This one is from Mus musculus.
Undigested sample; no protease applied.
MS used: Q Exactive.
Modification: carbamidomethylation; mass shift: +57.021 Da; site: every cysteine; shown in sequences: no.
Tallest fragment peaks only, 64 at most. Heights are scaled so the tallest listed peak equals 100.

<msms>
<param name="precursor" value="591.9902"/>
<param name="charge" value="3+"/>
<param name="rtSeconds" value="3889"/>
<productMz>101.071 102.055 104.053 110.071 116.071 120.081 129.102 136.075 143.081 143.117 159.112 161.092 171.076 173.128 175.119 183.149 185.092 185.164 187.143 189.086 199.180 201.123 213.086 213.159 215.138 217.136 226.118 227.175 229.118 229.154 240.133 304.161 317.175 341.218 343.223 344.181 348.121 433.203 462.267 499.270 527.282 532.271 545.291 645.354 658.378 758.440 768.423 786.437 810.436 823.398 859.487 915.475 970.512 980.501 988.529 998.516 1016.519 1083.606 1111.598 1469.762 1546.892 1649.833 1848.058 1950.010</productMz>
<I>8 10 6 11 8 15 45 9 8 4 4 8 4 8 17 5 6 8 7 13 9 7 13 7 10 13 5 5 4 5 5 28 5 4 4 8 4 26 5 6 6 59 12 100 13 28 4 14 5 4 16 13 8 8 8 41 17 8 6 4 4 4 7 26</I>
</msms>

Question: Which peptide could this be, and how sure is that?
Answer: STEKVLQETILVEER
Posterior probability: 99%

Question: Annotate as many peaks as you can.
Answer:
175.119: y1
304.161: y2
433.203: y3
532.271: y4
645.354: y5
758.440: y6
859.487: y7
988.529: y8
189.086: b2
545.291: b5
658.378: b6
786.437: b7
915.475: b8
1016.519: b9
970.512: y8-H2O
171.076: b2-H2O
527.282: b5-H2O
768.423: b7-H2O
998.516: b9-H2O
1111.598: b10-H2O
161.092: a2
185.164: int VL-CO
187.143: int TI-CO
199.180: int IL-CO
201.123: int VE-CO
213.159: int VL
215.138: int TI
227.175: int IL
229.118: int VE
341.218: int VLQ
344.181: int ETI
101.071: imm(Q)
102.055: imm(E)

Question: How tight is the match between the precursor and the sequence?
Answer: Calc. m/z 591.9913, error -1.8 ppm.

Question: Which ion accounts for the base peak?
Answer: The signal at m/z 645.354 is annotated y5: the last 5 residues (LVEER), charge 1+.